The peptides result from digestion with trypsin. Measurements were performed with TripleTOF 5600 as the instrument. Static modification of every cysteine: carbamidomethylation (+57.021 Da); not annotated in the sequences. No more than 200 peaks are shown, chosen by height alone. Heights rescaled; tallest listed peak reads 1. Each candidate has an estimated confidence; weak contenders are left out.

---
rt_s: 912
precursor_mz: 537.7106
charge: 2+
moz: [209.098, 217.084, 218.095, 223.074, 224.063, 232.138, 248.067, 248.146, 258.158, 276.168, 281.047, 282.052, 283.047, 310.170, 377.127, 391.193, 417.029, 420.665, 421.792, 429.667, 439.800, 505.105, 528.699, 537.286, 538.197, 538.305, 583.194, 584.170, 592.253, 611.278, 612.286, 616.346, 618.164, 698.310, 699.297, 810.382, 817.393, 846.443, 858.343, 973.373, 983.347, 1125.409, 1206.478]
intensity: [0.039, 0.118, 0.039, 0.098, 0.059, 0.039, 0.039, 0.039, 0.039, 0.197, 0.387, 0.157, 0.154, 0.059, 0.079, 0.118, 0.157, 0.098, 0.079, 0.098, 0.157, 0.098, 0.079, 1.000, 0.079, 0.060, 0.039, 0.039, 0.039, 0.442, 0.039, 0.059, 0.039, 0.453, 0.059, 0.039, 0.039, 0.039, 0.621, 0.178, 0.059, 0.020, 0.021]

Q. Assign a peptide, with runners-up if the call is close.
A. TDCSGYDTR
Estimated probability: 99%
Runners-up: n/a

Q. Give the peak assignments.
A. 276.168 y2+; 391.193 y3+; 611.278 y5+; 698.310 y6+; 858.343 y7+; 429.667 y7++; 973.373 y8+; 217.084 b2+; 258.158 y2-H2O+; 420.665 y7-H2O++; 528.699 precursor-H2O++; 612.286 y5+ isotope

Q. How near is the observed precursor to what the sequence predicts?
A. The calculated value is m/z 537.7115, and the resulting error is -1.6 ppm.

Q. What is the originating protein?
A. Uncharacterized protein (LOC110536470, A0A8K9WT66), residues 532 to 540 (not unique: other genes encoding it, 2).